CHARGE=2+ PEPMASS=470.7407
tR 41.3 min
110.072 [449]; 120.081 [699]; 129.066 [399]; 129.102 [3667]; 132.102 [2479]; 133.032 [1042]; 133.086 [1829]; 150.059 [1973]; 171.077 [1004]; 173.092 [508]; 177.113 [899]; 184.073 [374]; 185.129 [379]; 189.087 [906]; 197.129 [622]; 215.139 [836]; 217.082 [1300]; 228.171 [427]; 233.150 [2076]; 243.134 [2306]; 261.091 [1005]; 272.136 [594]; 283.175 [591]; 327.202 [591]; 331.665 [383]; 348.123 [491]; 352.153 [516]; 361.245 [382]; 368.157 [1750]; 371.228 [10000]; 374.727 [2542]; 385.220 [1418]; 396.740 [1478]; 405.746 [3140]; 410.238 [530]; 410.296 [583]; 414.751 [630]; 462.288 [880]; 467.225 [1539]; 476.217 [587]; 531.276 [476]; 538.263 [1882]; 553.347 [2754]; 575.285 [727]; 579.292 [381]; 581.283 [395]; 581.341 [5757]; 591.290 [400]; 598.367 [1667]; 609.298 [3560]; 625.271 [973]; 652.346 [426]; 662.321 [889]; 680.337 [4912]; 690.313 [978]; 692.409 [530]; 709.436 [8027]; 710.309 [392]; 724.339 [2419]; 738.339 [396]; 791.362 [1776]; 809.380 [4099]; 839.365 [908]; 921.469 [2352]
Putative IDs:
1. TEHVAAAEL (confidence 99%)
Calculated monoisotopic mass: 939.4662 Da
Explained intensity: 27%
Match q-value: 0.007
Measured neutral mass: 939.467 Da
Explained peaks: 132.102 -> y1, 368.157 -> b3, 467.225 -> b4, 538.263 -> b5, 609.298 -> b6, 680.337 -> b7, 809.380 -> b8, 243.134 -> y2-H2O, 591.290 -> b6-H2O, 662.321 -> b7-H2O, 331.665 -> b7-H2O++, 791.362 -> b8-H2O, 652.346 -> a7, 110.072 -> immonium H

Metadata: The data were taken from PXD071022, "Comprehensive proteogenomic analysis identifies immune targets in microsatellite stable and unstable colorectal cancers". Sampled organism(s): Homo sapiens. Recorded for this sample: material: primary tumor tissue (large intestine); clinical group: colorectal adenocarcinoma; extract: HLA class I peptides (W6/32 immunoprecipitation). The analysis was done without digesting the sample with a protease. Acquisition instrument: Orbitrap Ascend.